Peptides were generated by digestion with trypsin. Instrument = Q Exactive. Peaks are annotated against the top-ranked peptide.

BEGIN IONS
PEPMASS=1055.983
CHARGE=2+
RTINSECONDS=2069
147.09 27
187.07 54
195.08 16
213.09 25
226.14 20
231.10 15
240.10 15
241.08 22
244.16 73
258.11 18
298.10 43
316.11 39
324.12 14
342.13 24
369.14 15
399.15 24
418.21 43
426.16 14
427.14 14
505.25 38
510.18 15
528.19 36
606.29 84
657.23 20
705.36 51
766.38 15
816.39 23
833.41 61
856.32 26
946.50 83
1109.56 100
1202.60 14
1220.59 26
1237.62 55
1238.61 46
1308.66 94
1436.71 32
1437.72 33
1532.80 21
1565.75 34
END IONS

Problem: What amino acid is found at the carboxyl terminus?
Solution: Lysine (K)

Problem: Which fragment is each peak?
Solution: 244.16: y2 +PK | 418.21: y3 +C[Propionamide] | 505.25: y4 +S | 606.29: y5 +T | 705.36: y6 +V | 833.41: y7 +Q | 946.50: y8 +L | 1109.56: y9 +Y | 1237.62: y10 +Q | 1308.66: y11 +A | 1436.71: y12 +Q | 1565.75: y13 +E | 231.10: b2 +ET | 816.39: y7-NH3 | 1220.59: y10-NH3 | 213.09: b2-H2O | 342.13: b3-H2O | 399.15: b4-H2O | 528.19: b5-H2O | 657.23: b6-H2O | 187.07: internal EG | 240.10: internal EQ-H2O | 258.11: internal EQ | 298.10: internal EGE-H2O | 316.11: internal EGE | 1437.72: y12 M+1

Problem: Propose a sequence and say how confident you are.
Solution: ETEGEEQAQYLQVTSC[Propionamide]PK
Match confidence: high, 90%
Competing matches: none

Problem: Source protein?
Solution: Potassium voltage-gated channel subfamily A member 2 (Kcna2, P63141), residues 420 to 437.

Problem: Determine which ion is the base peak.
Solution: The m/z 1109.56 peak is y9, meaning the last 9 residues (YLQVTSCPK), charge 1+.

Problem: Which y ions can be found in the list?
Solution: y2, y3, y4, y5, y6, y7, y8, y9, y10, y11, y12 and y13.

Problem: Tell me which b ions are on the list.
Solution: b2.